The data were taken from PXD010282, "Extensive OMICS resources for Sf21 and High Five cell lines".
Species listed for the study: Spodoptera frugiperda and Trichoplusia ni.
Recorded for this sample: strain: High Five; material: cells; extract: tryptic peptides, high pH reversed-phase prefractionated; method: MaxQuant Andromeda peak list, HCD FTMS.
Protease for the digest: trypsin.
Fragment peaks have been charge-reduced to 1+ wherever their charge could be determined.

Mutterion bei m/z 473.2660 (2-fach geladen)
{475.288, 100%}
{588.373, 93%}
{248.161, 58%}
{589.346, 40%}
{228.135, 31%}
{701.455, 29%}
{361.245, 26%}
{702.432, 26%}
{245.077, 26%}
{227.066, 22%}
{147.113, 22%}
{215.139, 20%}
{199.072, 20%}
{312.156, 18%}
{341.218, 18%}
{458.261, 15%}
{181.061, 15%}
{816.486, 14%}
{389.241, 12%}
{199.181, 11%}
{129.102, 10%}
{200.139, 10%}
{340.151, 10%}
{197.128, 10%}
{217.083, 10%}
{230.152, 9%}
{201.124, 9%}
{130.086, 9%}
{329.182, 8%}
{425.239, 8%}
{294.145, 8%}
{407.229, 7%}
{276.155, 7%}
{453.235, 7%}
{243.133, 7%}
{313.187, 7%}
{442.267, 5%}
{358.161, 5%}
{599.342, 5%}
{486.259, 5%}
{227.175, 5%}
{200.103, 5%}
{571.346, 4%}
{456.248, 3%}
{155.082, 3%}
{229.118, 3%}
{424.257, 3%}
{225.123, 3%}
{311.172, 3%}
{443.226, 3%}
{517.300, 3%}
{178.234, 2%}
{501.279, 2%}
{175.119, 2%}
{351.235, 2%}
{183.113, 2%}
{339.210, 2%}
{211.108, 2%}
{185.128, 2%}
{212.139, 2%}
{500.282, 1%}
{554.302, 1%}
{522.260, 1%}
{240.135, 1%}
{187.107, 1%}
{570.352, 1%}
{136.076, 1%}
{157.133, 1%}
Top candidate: EDIINITK
Chance of being right: 0.99
Alternative assignments: none close
Modifications: none; Calculated monoisotopic mass: 944.5179 Da; Precursor mass error: -0.4 ppm; Bonds covered: 7 of 7; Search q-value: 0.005; Neutral mass: 944.517 Da
Annotated peaks: 147.113 (y1 +K); 248.161 (y2 +T); 361.245 (y3 +I); 475.288 (y4 +N); 588.373 (y5 +I); 701.455 (y6 +I); 351.235 (y6^2+); 816.486 (y7 +D); 245.077 (b2 +ED); 358.161 (b3 +I); 129.102 (y1-H2O); 130.086 (y1-NH3); 230.152 (y2-H2O); 458.261 (y4-NH3); 571.346 (y5-NH3); 227.066 (b2-H2O); 340.151 (b3-H2O); 453.235 (b4-H2O); 217.083 (a2); 197.128 (int IT-H2O); 199.181 (int II-CO); 200.139 (int IN-CO); 201.124 (int DI-CO); 215.139 (int IT); 227.175 (int II); 228.135 (int IN); 229.118 (int DI); 311.172 (int NIT-H2O); 329.182 (int NIT); 341.218 (int IIN); 442.267 (int INIT); 456.248 (int DIIN)